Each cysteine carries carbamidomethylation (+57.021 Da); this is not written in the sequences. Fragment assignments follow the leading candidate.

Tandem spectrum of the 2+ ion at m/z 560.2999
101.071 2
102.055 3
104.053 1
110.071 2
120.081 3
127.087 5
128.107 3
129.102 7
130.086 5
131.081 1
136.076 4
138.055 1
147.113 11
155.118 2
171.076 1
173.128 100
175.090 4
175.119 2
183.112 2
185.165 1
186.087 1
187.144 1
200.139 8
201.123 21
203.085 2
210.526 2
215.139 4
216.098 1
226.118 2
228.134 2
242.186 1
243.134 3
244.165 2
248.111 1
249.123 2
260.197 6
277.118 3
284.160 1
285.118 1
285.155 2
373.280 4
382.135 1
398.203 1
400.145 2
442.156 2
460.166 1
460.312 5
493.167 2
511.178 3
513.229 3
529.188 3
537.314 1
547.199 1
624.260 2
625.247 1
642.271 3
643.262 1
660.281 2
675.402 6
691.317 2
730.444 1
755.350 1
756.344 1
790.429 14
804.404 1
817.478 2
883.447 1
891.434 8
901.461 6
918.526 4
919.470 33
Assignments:
- imm. E, 102.055
- y1-H2O, 129.102
- y1-NH3, 130.086
- y1, 147.113
- a2, 173.128
- b2-H2O, 183.112
- b2, 201.123
- internal LE-CO, 215.139
- internal NT, 216.098
- y2-H2O, 242.186
- internal LE, 243.134
- y2, 260.197
- y3, 373.280
- internal EDNT, 460.166
- y4, 460.312
- b6-H2O, 642.271
- b6-NH3, 643.262
- b6, 660.281
- y6, 675.402
- y7, 790.429
- y8-H2O, 901.461
- y8, 919.470
Assignment: SLEDNTSLLK, probability 0.99
Mods: none
Calculated monoisotopic mass: 1118.5819 Da
Share of listed intensity explained: 69%
Cleavages seen: 7 of 9

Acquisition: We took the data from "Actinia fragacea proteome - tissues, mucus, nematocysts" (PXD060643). The specimen is from Actinia fragacea. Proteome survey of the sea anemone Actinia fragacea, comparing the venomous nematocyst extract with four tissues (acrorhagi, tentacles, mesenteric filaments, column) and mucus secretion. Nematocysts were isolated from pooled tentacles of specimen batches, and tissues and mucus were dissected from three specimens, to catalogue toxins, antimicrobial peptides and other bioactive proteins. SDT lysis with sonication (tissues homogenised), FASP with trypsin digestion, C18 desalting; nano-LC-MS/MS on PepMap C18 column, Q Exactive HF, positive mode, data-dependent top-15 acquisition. Recorded for this sample: material: nematocysts; extract: SDT buffer protein extract, trypsin digest. The enzyme used for digestion was trypsin. The spectra were recorded on Q Exactive HF.